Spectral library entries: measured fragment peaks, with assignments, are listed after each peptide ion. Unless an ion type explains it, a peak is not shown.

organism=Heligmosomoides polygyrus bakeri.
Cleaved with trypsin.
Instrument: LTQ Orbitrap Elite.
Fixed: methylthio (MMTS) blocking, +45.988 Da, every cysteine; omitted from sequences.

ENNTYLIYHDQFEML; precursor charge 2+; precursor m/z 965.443
102.054 102 a1
104.050 459 immonium M
120.079 417 immonium F
132.101 224 y1
136.075 156 immonium Y
216.099 137 a2
226.082 341 b2-H2O
229.094 97 int(NN)
233.095 116 int(EM-CO)
244.093 522 b2
249.123 89 int(FE-CO)
261.091 162 int(EM)
263.142 999 y2
277.118 259 int(FE)
301.130 98 int(YH)
340.124 314 b3-H2O
358.134 331 b3
441.172 737 b4-H2O
459.184 307 b4
539.254 84 y4
544.219 127 int(YHDQ)
604.237 468 b5-H2O
622.252 154 b5
717.316 352 b6-H2O
760.841 185 b12-H2O^2
919.395 373 y7
1064.460 221 y8-H2O
1082.453 655 y8
1177.534 236 y9-H2O
1195.548 547 y9
1308.627 704 y10
1373.623 286 b11-H2O
1391.626 332 b11
1471.704 501 y11
1520.677 126 b12-H2O
1538.710 303 b12
1649.730 253 b13-H2O
1667.735 412 b13
Probability correct: 0.90

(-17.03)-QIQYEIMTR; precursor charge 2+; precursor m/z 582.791
101.070 279 immonium Q
197.129 448 a2
258.156 154 y2-H2O
276.167 155 y2
325.186 92 a3
353.182 999 b3
407.207 550 y3
461.727 289 y7-H2O^2
516.248 184 b4
520.292 629 y4
649.334 741 y5
812.397 891 y6
Probability correct: 0.95

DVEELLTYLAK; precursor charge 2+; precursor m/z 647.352
102.055 32 immonium E
147.112 46 y1
187.107 999 a2
215.103 405 b2
218.150 101 y2
229.118 23 int(VE)
231.097 37 int(EE-CO)
241.082 43 int(EE-H2O)
259.092 145 int(EE)
265.119 21 int(TY)
316.153 13 a3
328.224 10 int(LLT)
331.234 90 y3
344.145 158 b3
354.167 50 int(EEL-H2O)
358.161 19 int(VEE)
360.192 22 int(LTY-H2O)
372.177 49 int(EEL)
378.203 41 int(LTY)
449.240 22 int(TYLA)
455.177 12 b4-H2O
473.192 147 b4
491.289 22 int(LLTY)
494.298 124 y4
558.275 12 a5
586.268 35 b5
595.346 274 y5
708.429 313 y6
821.514 238 y7
932.545 23 y8-H2O
950.556 234 y8
1061.588 58 y9-H2O
1079.597 363 y9
Probability correct: 0.99

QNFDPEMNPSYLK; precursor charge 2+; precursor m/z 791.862
101.070 73 a1
120.080 258 immonium F
136.075 57 immonium Y
147.112 98 y1
185.092 19 int(PS)
215.113 38 a2
226.084 255 b2-NH3
227.104 112 int(PE)
243.108 364 b2
260.196 121 y2
263.102 132 int(FD)
342.131 33 int(DPE)
348.155 28 int(PSY)
358.143 32 int(PEM)
362.181 15 a3
373.150 206 b3-NH3
377.145 29 int(NFD)
390.177 107 b3
423.260 58 y3
461.237 26 int(PSYL)
472.189 80 int(PEMN)
487.191 375 b4-H2O
505.205 84 b4
510.292 27 y4
530.761 49 y9-H2O^2
539.766 397 y9^2
585.229 31 b5-NH3
597.279 31 y10^2
607.346 367 y5
704.363 14 y6-NH3
714.273 48 b6-NH3
721.388 164 y6
782.858 511 parent-H2O^2
844.325 21 b7-H2O
852.429 164 y7
958.367 50 b8-H2O
963.465 17 y8-H2O
976.384 14 b8
981.472 88 y8
1060.510 40 y9-H2O
1078.522 999 y9
1142.452 19 b10-H2O
1193.549 235 y10
1305.521 24 b11-H2O
1340.618 175 y11
1418.617 14 b12-H2O
1454.655 28 y12
Probability correct: 0.99